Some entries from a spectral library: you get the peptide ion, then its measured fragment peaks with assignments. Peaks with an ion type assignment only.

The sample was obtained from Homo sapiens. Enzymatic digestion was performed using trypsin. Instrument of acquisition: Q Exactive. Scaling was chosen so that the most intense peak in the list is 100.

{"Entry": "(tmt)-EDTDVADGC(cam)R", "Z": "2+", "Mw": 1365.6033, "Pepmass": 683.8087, "mz": [112.087, 133.043, 158.092, 175.119, 218.059, 230.170, 318.123, 331.218, 359.213, 375.144, 392.170, 474.239, 490.172, 507.198, 575.288, 578.232, 672.303, 677.303, 690.313, 761.388, 789.381, 860.422, 893.376, 975.445, 1008.404], "intensity": [7, 8, 16, 41, 13, 31, 10, 12, 13, 12, 100, 28, 6, 4, 6, 4, 4, 33, 83, 4, 19, 6, 18, 22, 6], "ann": ["immonium R-NH3", "immonium C(cam)", "y1-NH3", "y1", "internal GC(cam)", "cleaved tag", "y2-NH3", "a1", "b1", "y3-NH3", "y3", "b2", "y4-NH3", "y4", "b3", "y5", "b4-H2O", "y6", "b4", "a5", "b5", "b6", "y8", "b7", "y9"]}
Reliability: 99%

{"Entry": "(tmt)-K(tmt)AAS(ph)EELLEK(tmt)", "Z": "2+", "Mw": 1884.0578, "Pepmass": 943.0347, "mz": [230.169, 376.274, 505.317, 559.432, 587.425, 618.401, 630.469, 658.464, 729.504, 798.523, 894.042, 1056.609, 1058.600, 1200.657], "intensity": [100, 28, 8, 8, 22, 8, 6, 11, 8, 6, 4, 6, 4, 4], "ann": ["cleaved tag", "y1", "y2", "a1", "b1", "y3", "a2", "b2", "b3", "b4-H3PO4", "precursor-H3PO4++", "b6-H3PO4", "y7-H3PO4", "y9-H3PO4"]}
Reliability: 99%

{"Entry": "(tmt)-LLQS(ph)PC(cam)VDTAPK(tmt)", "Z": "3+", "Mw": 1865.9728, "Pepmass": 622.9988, "mz": [141.102, 169.097, 230.170, 237.167, 315.259, 343.254, 376.275, 456.337, 473.328, 544.364, 584.396, 645.417, 653.417, 750.467, 760.439, 910.502], "intensity": [8, 7, 59, 14, 8, 23, 40, 26, 100, 8, 16, 6, 22, 4, 7, 6], "ann": ["internal AP-CO", "internal AP", "cleaved tag", "y2++", "a1", "b1", "y1", "b2", "y2", "y3", "b3", "y4", "b4-H3PO4", "b5-H3PO4", "y5", "b6-H3PO4"]}
Reliability: 99%